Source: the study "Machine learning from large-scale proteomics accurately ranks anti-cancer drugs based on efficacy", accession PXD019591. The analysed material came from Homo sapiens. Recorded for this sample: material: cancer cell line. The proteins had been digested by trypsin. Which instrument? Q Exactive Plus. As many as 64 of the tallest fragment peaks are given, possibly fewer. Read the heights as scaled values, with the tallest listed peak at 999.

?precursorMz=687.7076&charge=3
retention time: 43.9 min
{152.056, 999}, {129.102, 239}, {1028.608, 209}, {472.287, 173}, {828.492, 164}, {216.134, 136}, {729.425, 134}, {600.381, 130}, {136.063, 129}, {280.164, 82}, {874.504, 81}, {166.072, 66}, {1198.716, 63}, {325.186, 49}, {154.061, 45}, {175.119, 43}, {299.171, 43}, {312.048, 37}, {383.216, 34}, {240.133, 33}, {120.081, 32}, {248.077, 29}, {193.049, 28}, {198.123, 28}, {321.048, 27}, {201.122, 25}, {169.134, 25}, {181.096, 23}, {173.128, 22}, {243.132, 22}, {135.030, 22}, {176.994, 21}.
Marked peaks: 175.119 y1 +R; 472.287 y4 +PVT; 600.381 y5 +K; 729.425 y6 +E; 828.492 y7 +V; 1028.608 y9 +SI; 1198.716 y11 +AV; 216.134 b2 +SK; 874.504 y17-98(2+); 198.123 b2-18; 299.171 b3-98; 383.216 b8-98(2+); 325.186 internal PVQ
What it could be:
- SKT(ph)PVQAAAVSIVEKPVTR, 0.99
Mods: phosphorylation on T3
Calculated monoisotopic mass: 2060.1031 Da
Explained intensity: 40%
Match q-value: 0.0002
Protein: Msx2-interacting protein (SPEN, Q96T58)
Organism: Homo sapiens
Precursor neutral mass: 2060.101 Da
Stretches of unproven order: S1-K2, T3-A8, A9-V10, S11-I12, P16-T18